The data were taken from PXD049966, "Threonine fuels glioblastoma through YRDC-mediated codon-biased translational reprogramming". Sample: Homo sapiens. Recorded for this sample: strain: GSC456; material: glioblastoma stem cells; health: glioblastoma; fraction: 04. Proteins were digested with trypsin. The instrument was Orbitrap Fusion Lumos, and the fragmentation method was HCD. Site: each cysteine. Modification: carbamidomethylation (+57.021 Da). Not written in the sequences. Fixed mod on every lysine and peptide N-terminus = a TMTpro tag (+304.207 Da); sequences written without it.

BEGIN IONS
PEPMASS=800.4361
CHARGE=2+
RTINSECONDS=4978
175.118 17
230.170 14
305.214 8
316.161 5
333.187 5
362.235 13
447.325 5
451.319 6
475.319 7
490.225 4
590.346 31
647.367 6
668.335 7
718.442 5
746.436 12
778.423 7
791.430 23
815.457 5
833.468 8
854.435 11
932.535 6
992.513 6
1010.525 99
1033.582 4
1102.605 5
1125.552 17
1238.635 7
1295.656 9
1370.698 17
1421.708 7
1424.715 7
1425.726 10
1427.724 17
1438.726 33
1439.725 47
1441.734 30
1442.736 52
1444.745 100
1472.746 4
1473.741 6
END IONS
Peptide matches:
- GIDGVSVTSFSAR	almost certain, 99%
Molecular formula: C63[13C]7H115N17[15N]2O23; Theoretical neutral mass: 1598.8589 Da; Explained intensity: 46%; Backbone bonds with an ion: 10 of 12; Taxon: Homo sapiens; Order not shown by the fragments: S9-F10, S11-A12
Ion assignments: 175.118: y1+, 305.214: intact tag, 316.161: y3-NH3+, 333.187: y3+, 362.235: b1+, 447.325: a2+, 475.319: b2+, 590.346: b3+, 647.367: b4+, 668.335: y6+, 718.442: a5+, 746.436: b5+, 791.430: p-H2O++, 815.457: b6-H2O+, 833.468: b6+, 854.435: y8+, 932.535: b7+, 992.513: y10-H2O+, 1010.525: y10+, 1033.582: b8+, 1102.605: b9-H2O+, 1125.552: y11+, 1238.635: y12+